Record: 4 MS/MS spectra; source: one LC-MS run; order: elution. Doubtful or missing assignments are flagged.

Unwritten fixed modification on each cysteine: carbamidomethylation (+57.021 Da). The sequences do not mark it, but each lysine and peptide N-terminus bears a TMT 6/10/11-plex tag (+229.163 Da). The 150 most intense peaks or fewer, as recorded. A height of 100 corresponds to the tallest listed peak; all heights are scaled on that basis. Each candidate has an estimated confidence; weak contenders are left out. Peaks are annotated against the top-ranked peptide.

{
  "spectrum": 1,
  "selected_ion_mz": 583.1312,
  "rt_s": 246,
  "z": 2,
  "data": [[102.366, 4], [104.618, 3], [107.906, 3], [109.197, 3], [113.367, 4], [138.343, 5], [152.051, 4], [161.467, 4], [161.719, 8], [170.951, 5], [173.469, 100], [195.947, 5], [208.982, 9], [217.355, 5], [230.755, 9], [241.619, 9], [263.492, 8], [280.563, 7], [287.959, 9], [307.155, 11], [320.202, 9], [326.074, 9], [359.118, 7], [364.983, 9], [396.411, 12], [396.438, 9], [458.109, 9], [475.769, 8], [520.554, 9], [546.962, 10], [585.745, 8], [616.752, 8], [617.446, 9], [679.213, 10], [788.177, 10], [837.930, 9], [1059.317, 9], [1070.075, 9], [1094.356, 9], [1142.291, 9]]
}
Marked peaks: none
Peptide call: unknown

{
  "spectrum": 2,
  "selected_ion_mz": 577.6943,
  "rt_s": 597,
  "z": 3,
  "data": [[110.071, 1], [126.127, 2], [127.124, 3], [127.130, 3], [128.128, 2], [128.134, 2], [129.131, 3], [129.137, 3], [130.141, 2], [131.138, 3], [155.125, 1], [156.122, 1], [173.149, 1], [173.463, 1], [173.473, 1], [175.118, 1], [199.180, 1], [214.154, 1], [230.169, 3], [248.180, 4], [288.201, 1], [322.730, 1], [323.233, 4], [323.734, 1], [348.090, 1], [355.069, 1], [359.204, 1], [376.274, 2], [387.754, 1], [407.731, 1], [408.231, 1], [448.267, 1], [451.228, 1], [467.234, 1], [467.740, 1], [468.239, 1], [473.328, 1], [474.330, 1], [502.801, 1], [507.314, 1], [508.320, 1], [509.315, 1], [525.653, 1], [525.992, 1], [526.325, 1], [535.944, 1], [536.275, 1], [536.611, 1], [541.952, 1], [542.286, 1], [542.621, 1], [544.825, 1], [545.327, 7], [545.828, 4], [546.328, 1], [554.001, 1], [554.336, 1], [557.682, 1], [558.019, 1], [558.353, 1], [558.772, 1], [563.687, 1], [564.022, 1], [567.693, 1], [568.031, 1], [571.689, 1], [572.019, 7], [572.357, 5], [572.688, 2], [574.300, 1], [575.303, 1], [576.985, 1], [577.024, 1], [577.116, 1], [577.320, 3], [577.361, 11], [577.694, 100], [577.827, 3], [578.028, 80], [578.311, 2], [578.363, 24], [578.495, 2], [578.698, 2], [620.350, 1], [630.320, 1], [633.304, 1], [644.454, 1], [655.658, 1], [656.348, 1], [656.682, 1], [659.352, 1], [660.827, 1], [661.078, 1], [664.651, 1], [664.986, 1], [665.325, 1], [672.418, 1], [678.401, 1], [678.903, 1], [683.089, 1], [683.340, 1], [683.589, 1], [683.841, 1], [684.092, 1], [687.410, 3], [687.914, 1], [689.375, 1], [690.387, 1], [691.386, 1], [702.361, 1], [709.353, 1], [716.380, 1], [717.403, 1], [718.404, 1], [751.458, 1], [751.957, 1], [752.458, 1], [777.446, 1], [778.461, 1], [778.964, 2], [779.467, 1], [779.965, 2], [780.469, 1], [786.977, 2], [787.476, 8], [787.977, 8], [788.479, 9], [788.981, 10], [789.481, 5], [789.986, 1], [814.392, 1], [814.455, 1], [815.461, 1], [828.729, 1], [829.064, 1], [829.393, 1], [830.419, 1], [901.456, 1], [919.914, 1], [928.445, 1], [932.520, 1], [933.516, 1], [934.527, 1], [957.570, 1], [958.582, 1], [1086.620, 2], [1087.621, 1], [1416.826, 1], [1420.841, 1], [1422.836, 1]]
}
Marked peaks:
376.274  y1
323.233  y3(2+)
387.754  y4(2+)
644.454  b2
322.730  b2(2+)
957.570  b5
1086.620  b6
678.401  b8(2+)
571.689  parent-18(3+)
572.019  parent-17(3+)
577.694  parent(3+)
230.169  intact tag
126.127  reporter
127.124  reporter
127.130  reporter
128.128  reporter
128.134  reporter
129.131  reporter
129.137  reporter
130.141  reporter
131.138  reporter
323.734  y3(2+)+i
572.357  parent-17(3+)+i
572.688  parent-17(3+)+2i
578.028  parent(3+)+i
578.363  parent(3+)+2i
578.698  parent(3+)+3i
678.903  b8(2+)+i
958.582  b5+i
1087.621  b6+i
Peptide call: GKSPEEIRK, 25%

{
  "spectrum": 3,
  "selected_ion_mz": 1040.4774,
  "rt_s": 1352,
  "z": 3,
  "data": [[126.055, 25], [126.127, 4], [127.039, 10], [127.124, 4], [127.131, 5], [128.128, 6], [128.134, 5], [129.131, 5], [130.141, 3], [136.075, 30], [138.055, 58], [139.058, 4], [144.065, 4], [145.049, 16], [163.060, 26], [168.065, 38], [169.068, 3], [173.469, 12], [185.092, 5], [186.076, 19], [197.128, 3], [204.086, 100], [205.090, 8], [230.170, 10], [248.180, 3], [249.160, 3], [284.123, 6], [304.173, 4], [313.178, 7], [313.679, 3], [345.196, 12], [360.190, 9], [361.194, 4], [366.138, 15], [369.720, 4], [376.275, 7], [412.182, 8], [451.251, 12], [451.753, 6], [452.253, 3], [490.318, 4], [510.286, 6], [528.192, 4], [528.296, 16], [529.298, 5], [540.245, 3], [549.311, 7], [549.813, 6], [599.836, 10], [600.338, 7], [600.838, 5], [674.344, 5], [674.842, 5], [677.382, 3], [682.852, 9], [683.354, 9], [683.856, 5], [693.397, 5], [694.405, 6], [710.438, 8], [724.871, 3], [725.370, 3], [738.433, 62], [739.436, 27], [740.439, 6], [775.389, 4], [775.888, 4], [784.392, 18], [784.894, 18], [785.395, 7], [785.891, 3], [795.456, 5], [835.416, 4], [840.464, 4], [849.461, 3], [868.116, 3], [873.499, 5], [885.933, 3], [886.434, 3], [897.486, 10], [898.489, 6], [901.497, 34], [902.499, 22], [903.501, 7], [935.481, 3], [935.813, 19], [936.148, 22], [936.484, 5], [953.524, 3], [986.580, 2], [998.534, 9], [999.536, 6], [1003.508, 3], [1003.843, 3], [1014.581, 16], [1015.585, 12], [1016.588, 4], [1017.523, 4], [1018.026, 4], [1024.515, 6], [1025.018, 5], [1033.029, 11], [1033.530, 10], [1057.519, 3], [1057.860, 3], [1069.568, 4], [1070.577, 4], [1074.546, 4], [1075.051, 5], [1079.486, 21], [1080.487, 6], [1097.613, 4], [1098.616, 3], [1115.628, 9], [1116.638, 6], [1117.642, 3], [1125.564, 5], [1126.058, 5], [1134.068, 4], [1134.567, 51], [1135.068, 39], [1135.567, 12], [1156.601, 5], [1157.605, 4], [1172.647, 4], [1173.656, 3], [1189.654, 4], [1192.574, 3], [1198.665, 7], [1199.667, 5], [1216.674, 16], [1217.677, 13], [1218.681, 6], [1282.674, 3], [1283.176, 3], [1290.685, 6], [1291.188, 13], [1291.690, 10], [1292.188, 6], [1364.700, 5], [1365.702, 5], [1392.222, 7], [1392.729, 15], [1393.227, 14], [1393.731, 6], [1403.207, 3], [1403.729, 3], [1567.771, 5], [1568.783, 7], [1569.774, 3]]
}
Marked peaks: none
Peptide call: unidentified

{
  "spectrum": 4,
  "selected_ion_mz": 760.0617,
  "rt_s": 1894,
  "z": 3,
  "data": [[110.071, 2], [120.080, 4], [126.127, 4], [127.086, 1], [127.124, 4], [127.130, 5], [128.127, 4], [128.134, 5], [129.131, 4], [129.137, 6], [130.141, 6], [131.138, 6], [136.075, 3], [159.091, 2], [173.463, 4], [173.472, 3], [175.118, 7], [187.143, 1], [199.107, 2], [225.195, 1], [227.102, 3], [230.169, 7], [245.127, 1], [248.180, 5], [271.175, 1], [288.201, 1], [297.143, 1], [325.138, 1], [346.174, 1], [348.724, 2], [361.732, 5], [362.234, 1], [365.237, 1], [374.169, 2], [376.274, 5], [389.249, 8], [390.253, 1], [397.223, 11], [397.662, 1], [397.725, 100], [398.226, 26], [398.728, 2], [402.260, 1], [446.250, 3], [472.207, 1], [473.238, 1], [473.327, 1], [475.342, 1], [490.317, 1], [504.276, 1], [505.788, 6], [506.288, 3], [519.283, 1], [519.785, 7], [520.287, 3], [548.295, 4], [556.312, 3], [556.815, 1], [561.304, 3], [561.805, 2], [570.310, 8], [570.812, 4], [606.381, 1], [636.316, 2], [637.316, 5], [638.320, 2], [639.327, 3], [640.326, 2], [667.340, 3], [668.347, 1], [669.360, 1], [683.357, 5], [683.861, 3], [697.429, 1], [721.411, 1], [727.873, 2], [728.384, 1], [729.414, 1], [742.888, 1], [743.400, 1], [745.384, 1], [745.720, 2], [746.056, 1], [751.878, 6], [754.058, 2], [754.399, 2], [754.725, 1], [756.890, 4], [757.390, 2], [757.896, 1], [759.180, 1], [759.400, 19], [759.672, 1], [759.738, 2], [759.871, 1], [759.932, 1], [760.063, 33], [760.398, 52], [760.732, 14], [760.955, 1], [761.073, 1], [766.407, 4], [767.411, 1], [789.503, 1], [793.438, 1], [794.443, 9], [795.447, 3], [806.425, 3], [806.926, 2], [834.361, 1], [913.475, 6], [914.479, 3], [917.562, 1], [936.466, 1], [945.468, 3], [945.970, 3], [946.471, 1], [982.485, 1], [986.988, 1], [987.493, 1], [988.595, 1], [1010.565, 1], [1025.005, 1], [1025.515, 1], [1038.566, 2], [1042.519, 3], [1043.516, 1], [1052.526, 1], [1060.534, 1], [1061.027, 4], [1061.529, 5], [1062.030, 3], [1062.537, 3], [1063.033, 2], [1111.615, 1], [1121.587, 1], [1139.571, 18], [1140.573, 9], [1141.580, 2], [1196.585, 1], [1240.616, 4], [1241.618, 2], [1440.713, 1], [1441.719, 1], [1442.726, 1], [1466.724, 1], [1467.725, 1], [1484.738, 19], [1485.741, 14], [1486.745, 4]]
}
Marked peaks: none
Peptide call: no confident match

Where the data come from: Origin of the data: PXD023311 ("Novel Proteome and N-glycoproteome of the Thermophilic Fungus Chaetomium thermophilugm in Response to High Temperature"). The sample is from Thermochaetoides thermophila. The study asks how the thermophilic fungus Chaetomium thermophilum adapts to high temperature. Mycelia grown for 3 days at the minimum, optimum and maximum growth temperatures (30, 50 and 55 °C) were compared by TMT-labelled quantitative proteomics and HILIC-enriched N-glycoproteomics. Sample details: strain: CGMCC 3.17990; material: mycelium; medium: CCM medium; time: 3 days growth; temperature: 30, 50 and 55 °C mixed in one TMT set; fraction: 10. The peptides result from digestion with trypsin. Fragment spectra were generated by HCD and measured on Q Exactive Plus.